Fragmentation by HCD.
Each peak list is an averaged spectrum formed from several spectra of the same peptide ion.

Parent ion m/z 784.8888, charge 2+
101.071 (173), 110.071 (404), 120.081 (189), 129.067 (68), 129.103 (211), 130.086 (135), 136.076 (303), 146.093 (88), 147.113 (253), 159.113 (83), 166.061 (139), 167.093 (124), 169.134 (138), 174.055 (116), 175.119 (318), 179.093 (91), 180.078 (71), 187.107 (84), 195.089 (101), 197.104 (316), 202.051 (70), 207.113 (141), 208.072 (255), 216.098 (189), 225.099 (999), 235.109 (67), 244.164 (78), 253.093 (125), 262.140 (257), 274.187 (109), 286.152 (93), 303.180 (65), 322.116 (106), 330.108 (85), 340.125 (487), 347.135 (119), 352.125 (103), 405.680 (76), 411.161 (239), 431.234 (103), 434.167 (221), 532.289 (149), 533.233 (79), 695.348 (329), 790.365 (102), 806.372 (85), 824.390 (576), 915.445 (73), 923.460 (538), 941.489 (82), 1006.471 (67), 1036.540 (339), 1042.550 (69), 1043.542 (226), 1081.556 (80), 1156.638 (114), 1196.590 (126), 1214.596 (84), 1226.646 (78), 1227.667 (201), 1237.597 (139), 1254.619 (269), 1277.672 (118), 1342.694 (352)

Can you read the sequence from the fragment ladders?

The precursor's neutral mass is 1567.763 Da, given m/z 784.8888 and charge 2+.

Beginning at water plus a proton (19.018), read the y ions from the C-terminus:
y1 175.119: +156.101 = R
y2 303.180: +128.061 = Q
y3 431.234: +128.054 = Q
y4 532.289: +101.055 = T
y5 695.348: +163.059 = Y
y6 824.390: +129.042 = E
y7 923.460: +99.070 = V
y8 1036.540: +113.080 = L/I
y? 1254.619: +218.079 = a gap, perhaps A + M(+15.99), or M + S
Whole peptide (MH+) minus the last y ion: 314.15 = a gap, perhaps Q + W

With a proton (1.007) as the starting point, the b ladder from the N-terminus reads:
b2 187.107: +186.100 = a gap, perhaps S + V
b? 533.233: +346.126 = an unread stretch

The complement of y 1254.619 lies 128.05 from b 187.107: Q

What the steps support is <186.100>Q<218.079>LVEYTQQR; they leave the rest open. Mass does not tell L from I, so L stands for either.

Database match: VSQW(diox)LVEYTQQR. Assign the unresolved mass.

The gap of 186.100 is VS, calculated 186.100.
The gap of 218.079 is W(diox), calculated 218.069.
Peptide mass: 1567.763 Da (calculated).

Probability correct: 99%
Fragment ions: 101.07 -> immonium Q; 136.08 -> immonium Y; 159.11 -> a2; 175.12 -> y1; 187.11 -> b2; 286.15 -> y2-NH3; 303.18 -> y2; 431.23 -> y3; 434.17 -> internal SQW(diox); 532.29 -> y4; 533.23 -> b4; 695.35 -> y5; 806.37 -> y6-H2O; 824.39 -> y6; 923.46 -> y7; 1036.54 -> y8; 1237.60 -> y9-NH3; 1254.62 -> y9